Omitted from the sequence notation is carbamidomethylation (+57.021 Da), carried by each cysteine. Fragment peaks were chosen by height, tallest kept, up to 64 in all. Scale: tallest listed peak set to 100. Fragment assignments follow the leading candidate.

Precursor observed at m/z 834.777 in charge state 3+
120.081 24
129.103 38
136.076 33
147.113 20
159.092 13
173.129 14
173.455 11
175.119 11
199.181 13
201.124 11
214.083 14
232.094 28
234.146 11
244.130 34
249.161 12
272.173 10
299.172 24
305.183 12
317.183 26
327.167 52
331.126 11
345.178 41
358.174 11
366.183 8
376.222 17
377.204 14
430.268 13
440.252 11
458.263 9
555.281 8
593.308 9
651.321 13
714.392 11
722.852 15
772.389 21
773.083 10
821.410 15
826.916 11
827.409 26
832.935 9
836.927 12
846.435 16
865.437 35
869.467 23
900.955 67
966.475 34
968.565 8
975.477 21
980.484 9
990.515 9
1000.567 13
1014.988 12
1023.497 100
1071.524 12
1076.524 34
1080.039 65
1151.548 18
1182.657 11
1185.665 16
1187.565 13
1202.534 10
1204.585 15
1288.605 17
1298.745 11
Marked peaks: 147.113 y1, 377.204 y3, 846.435 y7, 975.477 y8, 1076.524 y9, 1204.585 y10, 1185.665 b10, 1298.745 b11, 129.103 y1-H2O, 1187.565 y10-NH3, 234.146 b4-NH3²⁺, 120.081 imm. F
Potential peptides:
1. IKELQQQVFALQTENQNLTEK 90%
Molecular formula: C109H180N30O37
Share of listed intensity explained: 18%
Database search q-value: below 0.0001
Precursor neutral mass: 2501.309 Da
Order not shown by the fragments: I1-A10, N15-L18, T19-E20

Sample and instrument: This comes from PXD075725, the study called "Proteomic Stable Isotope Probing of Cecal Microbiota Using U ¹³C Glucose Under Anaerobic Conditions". Recorded for this sample: organism: mouse cecal microbiota; treatment: 100% U-13C glucose labelling; medium: deoxygenated M9 medium with 0.3 g/L sodium thioglycolate; setting: anaerobic incubation. Digest: trypsin. The measurements used Orbitrap Fusion Lumos as the mass spectrometer and HCD for fragmentation.